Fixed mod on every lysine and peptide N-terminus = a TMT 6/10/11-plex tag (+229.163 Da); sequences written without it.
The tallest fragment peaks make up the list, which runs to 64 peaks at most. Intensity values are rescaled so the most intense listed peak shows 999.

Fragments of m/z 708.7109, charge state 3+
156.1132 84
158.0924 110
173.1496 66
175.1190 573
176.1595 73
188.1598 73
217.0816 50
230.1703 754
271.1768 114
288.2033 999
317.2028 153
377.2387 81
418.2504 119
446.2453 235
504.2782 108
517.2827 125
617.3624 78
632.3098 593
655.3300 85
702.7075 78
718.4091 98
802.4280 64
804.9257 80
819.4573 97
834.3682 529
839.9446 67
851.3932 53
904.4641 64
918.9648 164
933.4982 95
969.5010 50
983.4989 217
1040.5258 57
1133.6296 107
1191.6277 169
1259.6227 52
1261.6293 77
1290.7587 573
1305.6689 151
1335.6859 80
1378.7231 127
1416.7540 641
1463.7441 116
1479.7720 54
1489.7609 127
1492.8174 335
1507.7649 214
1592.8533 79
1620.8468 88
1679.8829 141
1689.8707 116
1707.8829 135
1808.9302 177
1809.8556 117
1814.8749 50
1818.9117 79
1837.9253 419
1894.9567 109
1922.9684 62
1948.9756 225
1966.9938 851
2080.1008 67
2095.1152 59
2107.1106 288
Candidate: SEADSDKNTTISELR - very high
Error: -0.1 ppm
Backbone bonds with an ion: 13 of 14
Taxon: Canis lupus
Order not fixed by the main ion series: S5-D6
Ions assigned:
y2: 288.2033
cleaved tag: 230.1703
b4: 632.3098
y1: 175.1190
y9: 1290.7587
b6: 834.3682
y11: 1492.8174
b2: 446.2453
b10: 1507.7649
b7: 1191.6277
b13++: 918.9648
b1: 317.2028
b8: 1305.6689
a12: 1679.8829
b12: 1707.8829
b10-H2O: 1489.7609
b3: 517.2827
a2: 418.2504
b12-H2O: 1689.8707
y2-NH3: 271.1768
y1-NH3: 158.0924
y4: 504.2782
y6: 718.4091
y7: 819.4573
y8: 933.4982
b11: 1620.8468
b13-H2O: 1818.9117
a11: 1592.8533
y5: 617.3624
precursor-H2O+++: 702.7075
y13++: 839.9446
y7-NH3: 802.4280
y14++: 904.4641
a10: 1479.7720
int(SE): 217.0816

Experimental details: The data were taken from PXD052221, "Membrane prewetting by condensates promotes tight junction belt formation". Species sampled: Canis lupus familiaris. The sample: strain: MDCK-II. Enzyme: trypsin. Measured on Orbitrap Fusion Lumos.